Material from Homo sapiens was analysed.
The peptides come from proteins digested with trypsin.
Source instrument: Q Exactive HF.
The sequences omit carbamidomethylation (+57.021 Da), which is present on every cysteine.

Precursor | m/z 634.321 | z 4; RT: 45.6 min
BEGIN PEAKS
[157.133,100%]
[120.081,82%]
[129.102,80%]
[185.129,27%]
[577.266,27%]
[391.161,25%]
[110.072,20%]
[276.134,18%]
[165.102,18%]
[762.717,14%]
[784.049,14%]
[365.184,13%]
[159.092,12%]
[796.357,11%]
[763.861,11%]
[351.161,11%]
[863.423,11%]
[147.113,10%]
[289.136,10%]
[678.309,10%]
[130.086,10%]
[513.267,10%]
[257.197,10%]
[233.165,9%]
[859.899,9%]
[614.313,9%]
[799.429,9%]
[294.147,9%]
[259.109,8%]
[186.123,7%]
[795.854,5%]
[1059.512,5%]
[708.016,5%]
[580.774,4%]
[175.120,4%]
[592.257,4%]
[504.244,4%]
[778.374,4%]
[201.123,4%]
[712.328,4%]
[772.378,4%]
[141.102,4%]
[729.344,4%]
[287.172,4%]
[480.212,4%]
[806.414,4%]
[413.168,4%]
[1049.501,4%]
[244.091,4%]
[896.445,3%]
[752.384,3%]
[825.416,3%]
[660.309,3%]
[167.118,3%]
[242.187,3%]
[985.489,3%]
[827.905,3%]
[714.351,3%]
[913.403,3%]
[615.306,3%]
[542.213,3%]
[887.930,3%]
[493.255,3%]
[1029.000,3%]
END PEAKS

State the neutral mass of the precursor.
The expression (m/z − 1.00728) × 4 evaluates to 2533.255 Da.

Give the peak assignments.
y1 +K (147.113), y2 +M(ox) (294.147), y3 +A (365.184), y4 +D (480.212), y5 +P (577.266), y5^2 (289.136), y6 +T (678.309), y7 +K (806.414), y8 +G (863.423), y9 +W (1049.501), y14^2 (795.854), y15^2 +K (859.899), y20^3 (784.049), b2 +AL (185.129), y1-H2O (129.102), y1-NH3 (130.086), y2-H2O (276.134), y5-CH4SO (513.267), y6-CH4SO (614.313), y6-H2O (660.309), y10-H2O^2 (580.774), y14-CH4SO^2 (763.861), y18-H2O^2 (1029.000), b2-H2O (167.118), b7-NH3 (799.429), b14-NH3^2 (827.905), a2 (157.133), internal GK (186.123), internal IK (242.187), internal QD (244.091), internal KK (257.197), internal GKT (287.172), internal FQD (391.161), internal PAED (413.168), internal LFQD (504.244), imm(F) (120.081), imm(W) (159.092)

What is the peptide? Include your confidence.
ALFQDIKKPAEDEWGKTPDAM(ox)K, 0.99

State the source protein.
Ferritin light chain (FTL, P02792), residues 77 to 98.

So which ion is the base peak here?
The identity of the m/z 157.133 peak is a2: the first 2 residues (AL), charge 1+, minus CO.

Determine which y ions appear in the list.
y1, y2, y3, y4, y5, y6, y7, y8, y9, y14, y15 and y20.

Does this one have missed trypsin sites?
Missed sites: 2, after K7 and K16.